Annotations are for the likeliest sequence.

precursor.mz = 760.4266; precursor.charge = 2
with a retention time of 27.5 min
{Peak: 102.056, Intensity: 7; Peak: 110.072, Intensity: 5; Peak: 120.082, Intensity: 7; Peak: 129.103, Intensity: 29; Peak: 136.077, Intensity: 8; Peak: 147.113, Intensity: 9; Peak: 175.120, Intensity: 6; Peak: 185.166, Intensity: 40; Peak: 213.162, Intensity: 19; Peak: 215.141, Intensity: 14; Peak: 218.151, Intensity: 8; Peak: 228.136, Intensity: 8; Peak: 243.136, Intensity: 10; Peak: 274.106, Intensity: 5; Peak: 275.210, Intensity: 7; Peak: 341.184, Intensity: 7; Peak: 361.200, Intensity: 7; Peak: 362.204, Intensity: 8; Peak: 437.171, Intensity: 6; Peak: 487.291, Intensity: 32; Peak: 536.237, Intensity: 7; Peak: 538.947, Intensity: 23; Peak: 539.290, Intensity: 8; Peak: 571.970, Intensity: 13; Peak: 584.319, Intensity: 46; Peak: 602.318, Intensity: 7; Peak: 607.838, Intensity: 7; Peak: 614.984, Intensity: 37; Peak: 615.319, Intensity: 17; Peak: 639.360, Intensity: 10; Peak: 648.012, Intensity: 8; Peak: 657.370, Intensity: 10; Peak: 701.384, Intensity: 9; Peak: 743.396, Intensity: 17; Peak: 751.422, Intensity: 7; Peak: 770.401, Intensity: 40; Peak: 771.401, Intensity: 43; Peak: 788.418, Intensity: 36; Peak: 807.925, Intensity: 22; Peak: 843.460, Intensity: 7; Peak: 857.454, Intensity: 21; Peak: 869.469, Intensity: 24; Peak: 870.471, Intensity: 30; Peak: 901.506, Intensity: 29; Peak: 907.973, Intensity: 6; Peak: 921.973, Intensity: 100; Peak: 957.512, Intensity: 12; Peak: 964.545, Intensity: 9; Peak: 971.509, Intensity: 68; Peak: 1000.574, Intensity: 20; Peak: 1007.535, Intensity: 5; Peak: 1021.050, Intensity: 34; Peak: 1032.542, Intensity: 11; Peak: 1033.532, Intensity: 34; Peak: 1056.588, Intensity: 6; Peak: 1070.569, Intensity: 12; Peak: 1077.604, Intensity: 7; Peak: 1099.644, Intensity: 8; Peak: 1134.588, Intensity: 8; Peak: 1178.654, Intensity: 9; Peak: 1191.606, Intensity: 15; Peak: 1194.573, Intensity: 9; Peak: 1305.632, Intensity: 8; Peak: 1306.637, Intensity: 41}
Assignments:
971.509 → b9
129.103 → y1-H2O
215.141 → a2
243.136 → b2
639.360 → y12++
1178.654 → y11
147.113 → y1
964.545 → y9
218.151 → y2
751.422 → precursor-H2O++
102.056 → a1
120.082 → immonium F
What it could be:
1. EIVDVDKTAAFLAK | 0.90
Modified residues: none
Formula: C69H114N16O22
Explained intensity: 16%
Bonds covered: 6 of 13
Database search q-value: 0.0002
Neutral mass: 1518.839 Da
Likely interfering peptide: IVDGTYVWPGTGPR (2+, m/z 759.39): y1 175.120, b2 213.162, y6 584.319, y7 770.401, y8 869.469, y12 1305.632

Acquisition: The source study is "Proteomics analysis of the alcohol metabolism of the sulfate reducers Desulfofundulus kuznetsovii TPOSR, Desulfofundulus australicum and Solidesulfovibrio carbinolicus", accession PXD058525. Conditions of this sample: material: cells; genotype: wild type; treatment: electron donor: ethanol; dose: 20 mM; medium: sulfate basal medium with cobalt and vitamin B12; time: mid-exponential phase. The digesting enzyme was trypsin. Instrument used: Orbitrap Exploris 480. Fragmentation used: HCD.